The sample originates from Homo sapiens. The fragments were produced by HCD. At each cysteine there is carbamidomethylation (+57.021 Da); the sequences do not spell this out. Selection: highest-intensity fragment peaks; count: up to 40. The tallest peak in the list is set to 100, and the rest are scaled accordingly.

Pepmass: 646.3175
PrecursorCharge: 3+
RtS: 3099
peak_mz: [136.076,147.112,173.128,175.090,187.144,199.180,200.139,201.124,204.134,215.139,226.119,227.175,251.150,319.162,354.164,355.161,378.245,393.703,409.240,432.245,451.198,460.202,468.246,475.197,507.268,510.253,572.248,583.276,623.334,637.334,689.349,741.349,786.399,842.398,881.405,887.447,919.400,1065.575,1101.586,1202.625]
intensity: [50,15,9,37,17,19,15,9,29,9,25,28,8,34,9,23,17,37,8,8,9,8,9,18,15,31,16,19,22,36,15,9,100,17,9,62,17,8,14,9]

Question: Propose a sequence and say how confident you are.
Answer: MAGTNPYTTITPQEIN[Deamidated]GK - secure

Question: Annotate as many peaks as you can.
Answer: 147.112 = y1+ +K, 204.134 = y2+ +G, 319.162 = y3+ +N[Deamidated], 432.245 = y4+ +I, 689.349 = y6+ +QE, 786.399 = y7+ +P, 393.703 = y7++, 887.447 = y8+ +T, 1101.586 = y10+ +TI, 1202.625 = y11+ +T, 475.197 = b5+, 572.248 = b6+ +P, 919.400 = b9-H2O+, 175.090 = a2+, 187.144 = int TI-CO, 215.139 = int TI, 226.119 = int PQ, 355.161 = int PQE, 468.246 = int PQEI, 583.276 = int PQEIN[Deamidated], 136.076 = imm Y

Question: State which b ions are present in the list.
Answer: b5 and b6.